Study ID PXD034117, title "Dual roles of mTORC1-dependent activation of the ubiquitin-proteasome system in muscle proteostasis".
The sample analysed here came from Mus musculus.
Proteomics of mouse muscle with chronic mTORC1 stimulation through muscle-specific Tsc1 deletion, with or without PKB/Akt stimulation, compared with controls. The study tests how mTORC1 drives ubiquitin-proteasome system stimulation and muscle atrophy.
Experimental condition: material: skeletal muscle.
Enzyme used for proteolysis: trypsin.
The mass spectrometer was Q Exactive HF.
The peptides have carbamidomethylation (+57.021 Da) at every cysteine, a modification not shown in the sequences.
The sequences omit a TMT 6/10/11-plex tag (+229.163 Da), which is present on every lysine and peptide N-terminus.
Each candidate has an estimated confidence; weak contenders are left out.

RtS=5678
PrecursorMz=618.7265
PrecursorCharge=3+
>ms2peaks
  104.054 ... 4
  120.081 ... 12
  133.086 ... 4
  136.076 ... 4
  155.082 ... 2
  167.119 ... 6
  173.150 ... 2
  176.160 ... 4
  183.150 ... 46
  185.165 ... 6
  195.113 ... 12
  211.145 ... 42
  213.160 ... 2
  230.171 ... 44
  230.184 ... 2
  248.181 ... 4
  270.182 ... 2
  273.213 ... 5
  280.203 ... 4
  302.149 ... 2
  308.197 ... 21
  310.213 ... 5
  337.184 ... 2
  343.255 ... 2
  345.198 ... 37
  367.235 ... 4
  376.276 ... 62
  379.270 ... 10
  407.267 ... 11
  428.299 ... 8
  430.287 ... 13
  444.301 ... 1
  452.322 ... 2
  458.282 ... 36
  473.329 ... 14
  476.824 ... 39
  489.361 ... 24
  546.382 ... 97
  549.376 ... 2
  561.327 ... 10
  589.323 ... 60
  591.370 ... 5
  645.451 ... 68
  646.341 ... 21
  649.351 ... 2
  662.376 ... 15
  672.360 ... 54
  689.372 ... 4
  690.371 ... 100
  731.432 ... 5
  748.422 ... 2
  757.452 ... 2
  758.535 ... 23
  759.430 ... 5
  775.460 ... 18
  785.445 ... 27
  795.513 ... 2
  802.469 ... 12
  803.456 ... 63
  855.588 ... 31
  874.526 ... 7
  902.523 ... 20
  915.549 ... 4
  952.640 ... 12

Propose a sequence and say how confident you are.
DLMTLVPPLVGLK
Match probability: 99%
Alternatives: none

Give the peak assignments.
690.371 b(4); 546.382 y(3); 645.451 y(4); 803.456 b(5); 376.276 y(1); 589.323 b(3); 672.360 b(4)-H2O; 183.150 int(PL-CO); 230.171 tag ion; 211.145 int(PL); 476.824 y(7)²⁺; 345.198 b(1); 458.282 b(2); 855.588 y(6); 785.445 b(5)-H2O; 489.361 y(2); 758.535 y(5); 308.197 int(PPL); 902.523 b(6); 775.460 a(5); 662.376 a(4); 430.287 a(2); 952.640 y(7); 195.113 int(PP); 407.267 int(LVPP); 561.327 a(3); 428.299 y(6)²⁺; 874.526 a(6); 185.165 int(LV-CO); 167.119 int(PP-CO); 310.213 int(LVP); 367.235 int(PLVG); 104.054 imm. M; 213.160 int(LV); 270.182 int(LVG)